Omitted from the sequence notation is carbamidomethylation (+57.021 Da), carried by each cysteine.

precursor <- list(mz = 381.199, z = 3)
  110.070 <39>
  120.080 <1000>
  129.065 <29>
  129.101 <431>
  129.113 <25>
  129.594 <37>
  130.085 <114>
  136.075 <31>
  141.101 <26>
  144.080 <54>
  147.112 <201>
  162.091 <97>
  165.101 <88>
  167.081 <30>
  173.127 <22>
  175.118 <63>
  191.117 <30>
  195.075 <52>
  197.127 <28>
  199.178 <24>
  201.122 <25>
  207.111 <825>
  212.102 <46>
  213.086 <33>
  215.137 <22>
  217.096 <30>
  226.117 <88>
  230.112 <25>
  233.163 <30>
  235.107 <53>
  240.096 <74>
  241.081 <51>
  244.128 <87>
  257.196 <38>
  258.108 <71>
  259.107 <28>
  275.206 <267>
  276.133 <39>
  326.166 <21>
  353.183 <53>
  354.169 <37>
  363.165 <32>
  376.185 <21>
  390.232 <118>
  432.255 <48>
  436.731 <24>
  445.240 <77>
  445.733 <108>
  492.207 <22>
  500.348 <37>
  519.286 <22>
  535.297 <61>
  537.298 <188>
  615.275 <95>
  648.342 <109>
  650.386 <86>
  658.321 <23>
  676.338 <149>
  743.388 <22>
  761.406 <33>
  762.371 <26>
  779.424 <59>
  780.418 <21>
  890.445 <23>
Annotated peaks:
| m/z | ion |
|---|---|
| 147.112 | y1 |
| 275.206 | y2 |
| 390.232 | y3 |
| 537.298 | y4 |
| 650.386 | y5 |
| 779.424 | y6 |
| 235.107 | b2 |
| 363.165 | b3 |
| 492.207 | b4 |
| 129.101 | y1-18 |
| 130.085 | y1-17 |
| 257.196 | y2-18 |
| 129.594 | y2-17(2+) |
| 519.286 | y4-18 |
| 761.406 | y6-18 |
| 890.445 | y7-17 |
| 445.240 | y7-18(2+) |
| 445.733 | y7-17(2+) |
| 217.096 | b2-18 |
| 207.111 | a2 |
| 230.112 | int(QE-28) |
| 240.096 | int(QE-18) |
| 244.128 | int(DK) |
| 258.108 | int(QE) |
| 276.133 | int(FQ) |
| 376.185 | int(LFD) |
| 120.080 | imm(F) |
Candidate: SFQELFDKK
Certainty: confident, 99%
PTMs: none; Calculated mass: 1140.5815 Da; Observed mass: 1140.575 Da; Residues whose order the peaks leave open: S1-F2

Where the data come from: Proteolysis was carried out with trypsin. The mass spectrometer used was Orbitrap Exploris 480, with HCD as the fragmentation method.